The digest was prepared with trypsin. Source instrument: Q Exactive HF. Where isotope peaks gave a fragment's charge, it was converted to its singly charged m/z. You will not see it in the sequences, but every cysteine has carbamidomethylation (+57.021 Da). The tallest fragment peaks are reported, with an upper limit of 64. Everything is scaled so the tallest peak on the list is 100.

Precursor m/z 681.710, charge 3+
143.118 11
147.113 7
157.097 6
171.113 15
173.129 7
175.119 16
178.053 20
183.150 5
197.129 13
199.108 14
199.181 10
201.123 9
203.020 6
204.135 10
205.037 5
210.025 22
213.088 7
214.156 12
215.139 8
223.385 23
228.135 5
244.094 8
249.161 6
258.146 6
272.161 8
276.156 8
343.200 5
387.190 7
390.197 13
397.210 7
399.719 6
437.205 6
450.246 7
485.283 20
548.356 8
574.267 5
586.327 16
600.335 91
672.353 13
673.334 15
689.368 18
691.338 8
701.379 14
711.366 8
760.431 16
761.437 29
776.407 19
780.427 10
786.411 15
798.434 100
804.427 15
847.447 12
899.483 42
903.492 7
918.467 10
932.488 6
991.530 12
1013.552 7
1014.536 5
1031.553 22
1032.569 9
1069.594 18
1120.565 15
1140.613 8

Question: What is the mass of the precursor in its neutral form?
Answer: Computed: 2042.108 Da. Method: (m/z − 1.00728) × 3.

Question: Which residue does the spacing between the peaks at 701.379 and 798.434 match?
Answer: It works out to 97.055, which fits proline (P) (residue mass 97.053).

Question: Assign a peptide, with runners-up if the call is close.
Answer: ENGKYVLVAGITPTPLGEGK
Confidence: confident, 99%
Close rivals: none in contention

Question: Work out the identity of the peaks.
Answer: 798.43 (y8) | 600.34 (y6) | 899.48 (y9) | 1031.55 (b10) | 1069.59 (y11) | 171.11 (internal VA) | 673.33 (b6-H2O) | 804.43 (b7) | 786.41 (b7-H2O) | 701.38 (y7) | 199.11 (internal TP) | 390.20 (y4) | 197.13 (internal IT-H2O) | 143.12 (internal VA-CO) | 204.14 (y2) | 780.43 (y8-H2O) | 215.14 (internal IT) | 272.16 (internal GIT) | 1140.61 (y12) | 244.09 (b2) | 691.34 (b6) | 147.11 (y1) | 903.49 (b8) | 450.25 (y9 2+) | 397.21 (internal TPTP) | 1013.55 (b10-H2O) | 399.72 (y8 2+) | 228.14 (internal VAG) | 1014.54 (b10-NH3) | 343.20 (internal AGIT) | 574.27 (b5-H2O)

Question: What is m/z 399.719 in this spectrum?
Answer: Ion y8 2+ is the peak at m/z 399.719: the last 8 residues (PTPLGEGK), charge 2+.

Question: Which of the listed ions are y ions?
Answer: y1, y2, y4, y6, y7, y8, y9, y11 and y12.